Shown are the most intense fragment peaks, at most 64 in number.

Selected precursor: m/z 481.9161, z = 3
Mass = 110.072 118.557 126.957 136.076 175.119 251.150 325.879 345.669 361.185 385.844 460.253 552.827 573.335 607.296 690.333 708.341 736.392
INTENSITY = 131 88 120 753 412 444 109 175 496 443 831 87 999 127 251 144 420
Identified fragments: 175.119 -> y1 +R, 361.185 -> y3 +GE, 460.253 -> y4 +V, 573.335 -> y5 +L, 736.392 -> y6 +Y, 251.150 -> b2 +HL, 607.296 -> b5 +QNN, 708.341 -> b6 +T, 690.333 -> b6-H2O, 345.669 -> b6-H2O^2, 110.072 -> H immonium, 136.076 -> Y immonium
Proposed sequence: HLQNNTYLVGER - secure
Chemical formula: C62H98N20O20; Share of listed intensity explained: 86%; Cleavages seen: 7 of 11; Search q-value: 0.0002; Protein match: Elongation factor 1-gamma (BJF96_g5925, A0A2J8CL00); Location: 143-154; Neutral mass: 1442.726 Da; Stretches of unproven order: H1-L2, Q3-N5, G10-E11

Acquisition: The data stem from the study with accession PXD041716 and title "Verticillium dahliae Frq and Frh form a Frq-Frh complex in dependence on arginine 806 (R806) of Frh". Sample origin: Verticillium dahliae JR2. Sample details: strain: JR2; material: mycelium; medium: simulated xylem medium; time: 2 days; extract: GFP pull-down eluate. Digestion protease: trypsin. Measurements were performed with Q Exactive HF as the instrument. The software merged each recognised isotope cluster into one peak at charge 1.